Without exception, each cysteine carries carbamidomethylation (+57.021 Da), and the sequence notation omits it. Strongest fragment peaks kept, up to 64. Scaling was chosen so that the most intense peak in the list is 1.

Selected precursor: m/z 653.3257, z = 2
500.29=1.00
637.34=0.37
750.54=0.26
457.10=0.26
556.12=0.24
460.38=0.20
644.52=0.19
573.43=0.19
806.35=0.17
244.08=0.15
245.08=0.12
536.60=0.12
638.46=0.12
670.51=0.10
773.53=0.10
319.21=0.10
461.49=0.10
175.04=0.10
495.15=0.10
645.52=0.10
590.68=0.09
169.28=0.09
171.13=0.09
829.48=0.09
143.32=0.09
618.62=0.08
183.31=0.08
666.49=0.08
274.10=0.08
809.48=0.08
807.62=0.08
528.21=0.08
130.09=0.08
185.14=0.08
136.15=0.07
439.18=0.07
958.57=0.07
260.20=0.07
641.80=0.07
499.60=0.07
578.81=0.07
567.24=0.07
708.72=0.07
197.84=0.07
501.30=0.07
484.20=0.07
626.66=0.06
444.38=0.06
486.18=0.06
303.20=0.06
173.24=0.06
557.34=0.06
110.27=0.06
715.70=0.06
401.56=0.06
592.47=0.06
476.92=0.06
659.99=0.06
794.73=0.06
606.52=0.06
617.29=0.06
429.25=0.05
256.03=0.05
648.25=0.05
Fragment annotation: y1 = 175.04, y2 = 274.10, y4 = 500.29, y5 = 637.34, y5++ = 319.21, y6 = 750.54, b4 = 457.10, b5 = 556.12, b7 = 806.35, b4-H2O = 439.18, a2 = 185.14, a4 = 429.25, a5 = 528.21, prec-H2O++ = 644.52, y4 M+1 = 501.30, y5 M+1 = 638.46
Peptide candidates:
1. (-17.03)-QTEDVLHPEVR, 99%
Modifications: cyclisation to pyroglutamate on the N-terminus | Chemical formula: C56H88N16O20 | Precursor mass error: +0.6 ppm | Cleavages seen: 6 of 10 | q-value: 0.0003

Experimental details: Source species: Methylorubrum extorquens PA1. Conditions of this sample: strain: PA1; material: bacterial cells. Cleaved with trypsin. Fragmentation by HCD; spectra measured on Orbitrap Fusion. Low-resolution MS/MS; allow 0.5 m/z on fragment masses.